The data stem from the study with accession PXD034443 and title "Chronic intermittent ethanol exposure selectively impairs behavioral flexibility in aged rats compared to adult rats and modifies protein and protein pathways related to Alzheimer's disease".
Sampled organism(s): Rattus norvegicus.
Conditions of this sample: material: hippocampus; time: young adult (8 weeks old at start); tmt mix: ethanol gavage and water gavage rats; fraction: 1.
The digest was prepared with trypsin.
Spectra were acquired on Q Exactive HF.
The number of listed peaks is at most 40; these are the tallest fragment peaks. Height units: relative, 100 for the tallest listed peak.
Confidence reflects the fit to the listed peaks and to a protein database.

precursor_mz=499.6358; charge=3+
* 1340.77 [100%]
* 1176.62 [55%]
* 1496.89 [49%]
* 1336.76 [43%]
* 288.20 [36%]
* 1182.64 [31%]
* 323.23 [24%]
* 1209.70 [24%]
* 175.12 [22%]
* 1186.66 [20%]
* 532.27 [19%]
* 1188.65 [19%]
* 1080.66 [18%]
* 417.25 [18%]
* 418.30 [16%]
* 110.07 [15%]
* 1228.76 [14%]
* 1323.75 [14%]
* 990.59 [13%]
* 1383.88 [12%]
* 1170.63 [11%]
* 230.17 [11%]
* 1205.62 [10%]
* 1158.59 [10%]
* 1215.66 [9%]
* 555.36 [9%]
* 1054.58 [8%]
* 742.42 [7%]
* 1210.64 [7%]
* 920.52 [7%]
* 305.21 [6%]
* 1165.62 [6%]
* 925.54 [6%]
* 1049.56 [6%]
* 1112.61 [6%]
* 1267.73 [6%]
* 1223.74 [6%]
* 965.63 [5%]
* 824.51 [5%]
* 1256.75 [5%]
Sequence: [+304.2071]-IK[+304.2071]DDEIR
Estimated confidence: favoured, 80%
Alternative assignments: [+304.2071]-LDK[+304.2071]DEIR, outside chance, 15%
More than one peptide fits the precursor and some of the fragments.
Observed mass: 1495.886 Da
Peak identities, assuming the first:
175.12  y1
288.20  y2
417.25  y3
532.27  y4
418.30  b1
965.63  b3
1080.66  b4
1209.70  b5
1496.89  precursor
305.21  intact tag